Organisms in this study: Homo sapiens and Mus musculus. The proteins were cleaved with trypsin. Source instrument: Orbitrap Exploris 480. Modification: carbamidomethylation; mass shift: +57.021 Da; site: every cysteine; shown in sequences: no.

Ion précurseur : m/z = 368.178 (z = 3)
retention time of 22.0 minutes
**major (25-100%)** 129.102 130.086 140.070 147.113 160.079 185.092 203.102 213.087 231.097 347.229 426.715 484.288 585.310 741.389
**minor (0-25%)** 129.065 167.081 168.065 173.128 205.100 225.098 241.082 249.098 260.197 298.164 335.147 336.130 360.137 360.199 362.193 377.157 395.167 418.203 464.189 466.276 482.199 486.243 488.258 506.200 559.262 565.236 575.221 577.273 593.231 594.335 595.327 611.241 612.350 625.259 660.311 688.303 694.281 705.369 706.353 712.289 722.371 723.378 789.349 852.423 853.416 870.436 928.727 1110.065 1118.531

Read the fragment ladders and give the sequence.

Converting the precursor at m/z 368.178 (3+) to neutral mass gives 1101.512 Da.

Beginning at water plus a proton (19.018), read the y ions from the C-terminus:
y1 147.113: +128.095 = K
y2 260.197: +113.084 = L/I
y3 347.229: +87.032 = S
y4 484.288: +137.059 = H
y5 612.350: +128.062 = Q
y6 741.389: +129.039 = E
y7 870.436: +129.047 = E
Going from the last y ion to the whole peptide (MH+): 232.08 = maybe M + T; order not shown

Together the steps give [232.08 Da]EEQHSLK, with each open stretch written as its mass. I and L are not distinguished.

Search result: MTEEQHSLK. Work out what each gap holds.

- MT: calculated 232.088, observed 232.08
Peptide mass: 1101.512 Da (calculated).

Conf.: 0.99
Peak annotations:
ion	m/z
y1-H2O+	129.102
y1-NH3+	130.086
y1+	147.113
a2+	205.100
y2+	260.197
y5-NH3++	298.164
y3+	347.229
y6-H2O++	362.193
internal EQH-H2O	377.157
internal EQH	395.167
y7-H2O++	426.715
y4-H2O+	466.276
internal EQHS	482.199
y4+	484.288
y8++	486.243
y5-H2O+	594.335
y5+	612.350
y6-H2O+	723.378
y6+	741.389
y7-H2O+	852.423
y7+	870.436